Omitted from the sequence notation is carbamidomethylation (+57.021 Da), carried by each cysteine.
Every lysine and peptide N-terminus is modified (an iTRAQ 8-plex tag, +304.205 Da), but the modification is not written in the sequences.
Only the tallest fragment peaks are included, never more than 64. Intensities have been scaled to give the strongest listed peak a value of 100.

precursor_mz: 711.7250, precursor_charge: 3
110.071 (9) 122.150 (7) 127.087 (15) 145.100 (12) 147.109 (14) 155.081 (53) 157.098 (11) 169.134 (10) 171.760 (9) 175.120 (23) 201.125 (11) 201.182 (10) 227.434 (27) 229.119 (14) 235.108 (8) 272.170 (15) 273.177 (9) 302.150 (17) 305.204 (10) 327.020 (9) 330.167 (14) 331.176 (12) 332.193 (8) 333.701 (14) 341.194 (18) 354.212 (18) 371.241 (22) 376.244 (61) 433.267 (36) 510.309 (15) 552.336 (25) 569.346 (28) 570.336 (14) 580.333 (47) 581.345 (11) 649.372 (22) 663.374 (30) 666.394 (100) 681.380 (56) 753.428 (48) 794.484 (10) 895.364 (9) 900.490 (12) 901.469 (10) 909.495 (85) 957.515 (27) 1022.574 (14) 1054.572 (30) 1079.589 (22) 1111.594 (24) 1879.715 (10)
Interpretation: AGFTIDLGPGFSPPTPVR
Confidence in the match: 0.99
Precursor error: -1.9 ppm | Bonds covered: 15 of 17 | Order taken from the database: P14-T15, P16-V17
Peaks accounted for:
y6: 666.394
b6: 909.495
b1: 376.244
b4: 681.380
GP internal: 155.081
y7: 753.428
b3: 580.333
b2: 433.267
b4-H2O: 663.374
y10: 1054.572
y5: 569.346
y9: 957.515
a3: 552.336
y11: 1111.594
y1: 175.120
y3: 371.241
y6-NH3: 649.372
b8: 1079.589
y3-NH3: 354.212
PGF internal: 302.150
GP-CO internal: 127.087
b7: 1022.574
y6 2+: 333.701
TID internal: 330.167
ID internal: 229.119
y8: 900.490
ID-CO internal: 201.125
b5: 794.484
FS internal: 235.108

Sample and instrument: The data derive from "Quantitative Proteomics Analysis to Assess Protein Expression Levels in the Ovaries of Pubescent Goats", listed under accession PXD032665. The sample is from Capra hircus. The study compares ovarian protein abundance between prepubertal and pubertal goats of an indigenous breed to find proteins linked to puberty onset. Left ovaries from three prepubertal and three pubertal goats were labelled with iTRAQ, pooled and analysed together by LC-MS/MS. Conditions of this sample: strain: Anhui white goat; material: ovary; itraq mix: prepubertal and pubertal ovaries. The peptides come from proteins digested with trypsin. Recorded on Q Exactive HF.